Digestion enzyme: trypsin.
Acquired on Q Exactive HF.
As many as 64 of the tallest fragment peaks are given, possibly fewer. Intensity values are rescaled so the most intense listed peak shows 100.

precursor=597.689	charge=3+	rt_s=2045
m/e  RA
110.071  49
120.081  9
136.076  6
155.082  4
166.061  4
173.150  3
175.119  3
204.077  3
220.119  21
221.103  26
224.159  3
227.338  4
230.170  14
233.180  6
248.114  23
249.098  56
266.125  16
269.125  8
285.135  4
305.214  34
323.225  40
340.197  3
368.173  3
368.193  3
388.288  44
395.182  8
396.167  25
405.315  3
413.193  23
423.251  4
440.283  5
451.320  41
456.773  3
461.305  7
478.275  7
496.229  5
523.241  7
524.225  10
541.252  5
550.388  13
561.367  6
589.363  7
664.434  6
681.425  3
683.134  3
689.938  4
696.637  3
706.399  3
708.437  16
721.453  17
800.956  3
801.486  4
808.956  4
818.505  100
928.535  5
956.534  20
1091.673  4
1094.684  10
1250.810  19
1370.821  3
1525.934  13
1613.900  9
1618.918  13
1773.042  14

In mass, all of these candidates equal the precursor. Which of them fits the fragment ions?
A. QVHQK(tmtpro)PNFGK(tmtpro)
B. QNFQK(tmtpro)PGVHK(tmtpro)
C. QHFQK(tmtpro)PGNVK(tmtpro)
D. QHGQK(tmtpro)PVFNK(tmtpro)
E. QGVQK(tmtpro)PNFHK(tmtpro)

Chosen: C (QHFQK(tmtpro)PGNVK(tmtpro)).

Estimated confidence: very strong, 99%
Assignments: 818.505 is y5; 249.098 is b2-NH3; 110.071 is immonium H; 451.320 is y1; 305.214 is tag ion; 396.167 is b3-NH3; 413.193 is b3; 248.114 is b2-H2O; 956.534 is b5-NH3; 1250.810 is y6; 721.453 is y4; 708.437 is internal-FQK(tmtpro); 266.125 is b2; 550.388 is y2; 1525.934 is y8; 524.225 is b4-NH3; 120.081 is immonium F; 395.182 is b3-H2O; 269.125 is internal-PGN; 523.241 is b4-H2O; 478.275 is b5-H2O++; 561.367 is internal-QK(tmtpro); 664.434 is y3; 541.252 is b4; 689.938 is y7++; 155.082 is internal-PG; 801.486 is y5-NH3; 285.135 is internal-HF; 368.193 is internal-PGNV; 681.425 is y7-NH3++